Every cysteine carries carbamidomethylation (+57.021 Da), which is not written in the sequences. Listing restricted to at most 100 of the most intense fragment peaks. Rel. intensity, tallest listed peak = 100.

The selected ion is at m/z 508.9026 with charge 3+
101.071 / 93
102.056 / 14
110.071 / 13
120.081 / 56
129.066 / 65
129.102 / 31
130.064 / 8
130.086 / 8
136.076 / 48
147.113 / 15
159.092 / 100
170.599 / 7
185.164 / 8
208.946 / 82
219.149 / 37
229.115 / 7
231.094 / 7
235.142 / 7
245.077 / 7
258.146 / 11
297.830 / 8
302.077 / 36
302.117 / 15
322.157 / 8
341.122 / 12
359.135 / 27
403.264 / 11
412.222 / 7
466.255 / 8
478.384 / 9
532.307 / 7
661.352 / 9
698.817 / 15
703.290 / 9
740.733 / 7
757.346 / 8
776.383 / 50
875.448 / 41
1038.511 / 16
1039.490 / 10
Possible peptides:
- GAGDWYVDEEKQK (99%)
Chemical formula: C67H97N17O24; Calculated monoisotopic mass: 1523.6892 Da; Bonds covered: 8 of 12; Observed mass: 1523.686 Da; Residues the ladder does not order: G1-A2, G3-W5, K11-Q12
Peak identities: 101.071 is a2, 102.056 is imm. E, 129.066 is b2, 129.102 is y1-H2O, 130.086 is y1-NH3, 136.076 is imm. Y, 147.113 is y1, 159.092 is imm. W, 245.077 is DE internal, 258.146 is y2-NH3, 359.135 is GDW internal, 403.264 is y3, 532.307 is y4, 661.352 is y5, 698.817 is y11 2+, 776.383 is y6, 875.448 is y7, 1038.511 is y8

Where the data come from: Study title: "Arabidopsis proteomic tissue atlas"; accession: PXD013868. This one is from Arabidopsis thaliana. Conditions of this sample: strain: Columbia-0; genotype: wild type. The proteins underwent trypsin digestion. These are HCD spectra acquired on Q Exactive HF.